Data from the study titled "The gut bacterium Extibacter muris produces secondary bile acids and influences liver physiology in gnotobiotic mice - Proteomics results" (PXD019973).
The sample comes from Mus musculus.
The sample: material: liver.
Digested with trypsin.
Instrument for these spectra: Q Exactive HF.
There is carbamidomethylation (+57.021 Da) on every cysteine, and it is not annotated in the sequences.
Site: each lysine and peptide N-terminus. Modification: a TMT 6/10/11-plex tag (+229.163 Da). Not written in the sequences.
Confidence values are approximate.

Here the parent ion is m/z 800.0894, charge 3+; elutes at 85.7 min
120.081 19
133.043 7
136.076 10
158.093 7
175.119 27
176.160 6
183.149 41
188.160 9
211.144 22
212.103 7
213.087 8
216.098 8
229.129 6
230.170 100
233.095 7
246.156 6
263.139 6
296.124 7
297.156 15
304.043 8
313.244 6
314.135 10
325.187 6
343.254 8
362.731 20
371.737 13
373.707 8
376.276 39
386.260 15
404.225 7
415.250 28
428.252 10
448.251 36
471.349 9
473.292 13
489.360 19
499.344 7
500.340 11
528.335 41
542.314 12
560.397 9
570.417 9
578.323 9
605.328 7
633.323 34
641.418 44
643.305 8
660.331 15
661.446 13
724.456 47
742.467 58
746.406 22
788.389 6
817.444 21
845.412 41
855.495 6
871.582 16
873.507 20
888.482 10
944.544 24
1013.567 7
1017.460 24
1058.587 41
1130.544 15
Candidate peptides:
- GQILTMANPIIGN(deam)GGAPDTTAR 98%
PTMs: deamidation on N13
Elemental formula: C99[13C]4H173N28[15N]O34S
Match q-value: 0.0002
Protein: Carbamoyl-phosphate synthase [ammonia], mitochondrial (Cps1, Q8C196)
Precursor neutral mass: 2397.246 Da
Order not fixed by the main ion series: G1-Q2, P9-I10, G12-N13, G15-A16, P17-D18
Fragment ions: 158.093 -> y1-NH3; 175.119 -> y1; 183.149 -> internal PI-CO; 211.144 -> internal PI; 212.103 -> internal NP; 213.087 -> internal PD; 229.129 -> y2-NH3; 230.170 -> cleaved tag; 233.095 -> internal TM; 246.156 -> y2; 296.124 -> internal PDT-H2O; 314.135 -> internal PDT; 325.187 -> internal NPI; 415.250 -> b2; 448.251 -> y4; 500.340 -> a3; 528.335 -> b3; 641.418 -> b4; 643.305 -> y6-NH3; 660.331 -> y6; 724.456 -> b5-H2O; 742.467 -> b5; 788.389 -> y8; 845.412 -> y9; 855.495 -> b6-H2O; 873.507 -> b6; 944.544 -> b7; 1017.460 -> y11; 1058.587 -> b8; 1130.544 -> y12